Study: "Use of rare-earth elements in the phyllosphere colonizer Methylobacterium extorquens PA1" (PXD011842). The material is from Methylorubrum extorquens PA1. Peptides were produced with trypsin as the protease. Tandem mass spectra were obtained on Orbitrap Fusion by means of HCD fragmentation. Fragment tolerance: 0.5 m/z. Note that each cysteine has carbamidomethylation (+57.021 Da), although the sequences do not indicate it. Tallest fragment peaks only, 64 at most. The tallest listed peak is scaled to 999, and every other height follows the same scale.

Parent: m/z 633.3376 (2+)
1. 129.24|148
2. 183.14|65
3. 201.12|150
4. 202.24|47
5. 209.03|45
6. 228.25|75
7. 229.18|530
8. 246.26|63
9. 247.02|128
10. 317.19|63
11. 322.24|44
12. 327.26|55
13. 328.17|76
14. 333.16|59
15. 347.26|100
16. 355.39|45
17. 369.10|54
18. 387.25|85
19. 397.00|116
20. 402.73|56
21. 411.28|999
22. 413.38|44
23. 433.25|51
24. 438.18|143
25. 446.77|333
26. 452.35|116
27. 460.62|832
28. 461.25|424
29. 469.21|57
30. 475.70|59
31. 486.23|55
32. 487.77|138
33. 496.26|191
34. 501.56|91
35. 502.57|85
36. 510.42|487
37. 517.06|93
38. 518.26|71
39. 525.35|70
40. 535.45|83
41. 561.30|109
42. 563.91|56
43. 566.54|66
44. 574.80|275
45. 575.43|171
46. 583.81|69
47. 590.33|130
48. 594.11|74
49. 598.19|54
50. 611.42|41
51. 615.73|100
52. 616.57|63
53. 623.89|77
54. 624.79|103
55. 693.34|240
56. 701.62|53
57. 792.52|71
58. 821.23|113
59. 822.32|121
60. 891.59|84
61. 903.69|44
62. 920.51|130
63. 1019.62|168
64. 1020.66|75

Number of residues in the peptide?
11 residues in total.

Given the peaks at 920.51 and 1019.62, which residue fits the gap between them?
A difference of 99.11 is observed; it matches valine (V), residue mass 99.07.

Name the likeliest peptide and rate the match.
KPACHVQVVEV (prob. 0.98)

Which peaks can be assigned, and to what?
209.03 is b2-17, 247.02 is y2, 328.17 is y3-18, 347.26 is b6^2, 411.28 is b7^2, 460.62 is b8^2, 510.42 is b9^2, 574.80 is b10^2, 594.11 is b5, 693.34 is b6, 792.52 is y7-17, 821.23 is b7, 920.51 is b8, 1019.62 is b9, 1020.66 is b9 iso1

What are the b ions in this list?
b5, b6, b7, b8, b9 and b10.

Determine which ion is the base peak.
The peak at m/z 411.28 is the ion b7^2, which here means the first 7 residues (KPACHVQ), charge 2+.

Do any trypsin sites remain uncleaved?
No, none.